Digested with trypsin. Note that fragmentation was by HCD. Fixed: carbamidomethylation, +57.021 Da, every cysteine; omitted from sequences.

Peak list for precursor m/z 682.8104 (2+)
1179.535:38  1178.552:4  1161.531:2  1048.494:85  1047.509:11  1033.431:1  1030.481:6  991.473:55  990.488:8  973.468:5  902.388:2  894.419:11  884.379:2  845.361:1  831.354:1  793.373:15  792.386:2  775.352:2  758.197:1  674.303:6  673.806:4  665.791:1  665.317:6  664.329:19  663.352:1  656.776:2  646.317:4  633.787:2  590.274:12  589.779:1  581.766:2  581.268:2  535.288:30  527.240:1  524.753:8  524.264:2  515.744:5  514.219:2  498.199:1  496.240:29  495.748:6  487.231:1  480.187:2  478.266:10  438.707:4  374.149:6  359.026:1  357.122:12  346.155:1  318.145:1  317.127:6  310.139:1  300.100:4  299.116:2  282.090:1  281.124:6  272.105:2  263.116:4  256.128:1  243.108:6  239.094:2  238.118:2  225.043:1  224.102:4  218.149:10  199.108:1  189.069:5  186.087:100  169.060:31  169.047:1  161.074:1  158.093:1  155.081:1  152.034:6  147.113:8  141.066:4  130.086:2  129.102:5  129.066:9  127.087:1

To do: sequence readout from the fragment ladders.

Converting the precursor at m/z 682.8104 (2+) to neutral mass gives 1363.606 Da.

y ions read from the C-terminal end; the starting point is water plus a proton (19.018):
y1 147.113: +128.095 = K
y2 218.149: +71.036 = A
y4 478.266: +260.117 = a gap consistent with L/I + M(+15.99), or P + Y
y5 535.288: +57.022 = G
y6 664.329: +129.041 = possibly E
y7 793.373: +129.044 = E
y8 894.419: +101.046 = T
y9 991.473: +97.054 = P
y10 1048.494: +57.021 = G
y11 1179.535: +131.041 = M
From the final y ion to the whole peptide (MH+): 185.08 = a gap consistent with A + N, or G + Q

Start at 1.007 (a proton) and follow the b series from the N-terminus:
b2 186.087: +185.080 = a gap consistent with A + N, or G + Q
b3 317.127: +131.040 = M
b4 374.149: +57.022 = G

Sequence with mass gaps: <gap 185.080>MGPTE<gap 129.041>G<gap 260.117>AK.

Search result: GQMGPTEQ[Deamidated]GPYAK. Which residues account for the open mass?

GQ weighs 185.080, for the gap of 185.080.
Q[Deamidated] weighs 129.043, for the gap of 129.041.
PY weighs 260.116, for the gap of 260.117.
Its calculated mass is 1363.608 Da, and the precursor gives 1363.606.

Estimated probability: 99%
Annotated peaks: 147.113 is y1, 218.149 is y2, 478.266 is y4, 535.288 is y5, 664.329 is y6, 793.373 is y7, 894.419 is y8, 991.473 is y9, 496.240 is y9²⁺, 1048.494 is y10, 524.753 is y10²⁺, 1179.535 is y11, 590.274 is y11²⁺, 186.087 is b2, 317.127 is b3, 374.149 is b4, 129.102 is y1-H2O, 130.086 is y1-NH3, 438.707 is y8-H2O²⁺, 973.468 is y9-H2O, 487.231 is y9-H2O²⁺, 1030.481 is y10-H2O, 515.744 is y10-H2O²⁺, 1161.531 is y11-H2O, 581.268 is y11-H2O²⁺, 169.060 is b2-NH3, 299.116 is b3-H2O, 300.100 is b3-NH3, 357.122 is b4-NH3, 158.093 is a2, 346.155 is a4, 673.806 is parent-H2O²⁺, 674.303 is parent-NH3²⁺, 127.087 is internal GP-CO, 155.081 is internal GP, 161.074 is internal MG-CO, 189.069 is internal MG, 199.108 is internal PT, 238.118 is internal GPT-H2O, 256.128 is internal GPT, 318.145 is internal GPY, 581.766 is y11-H2O²⁺ isotope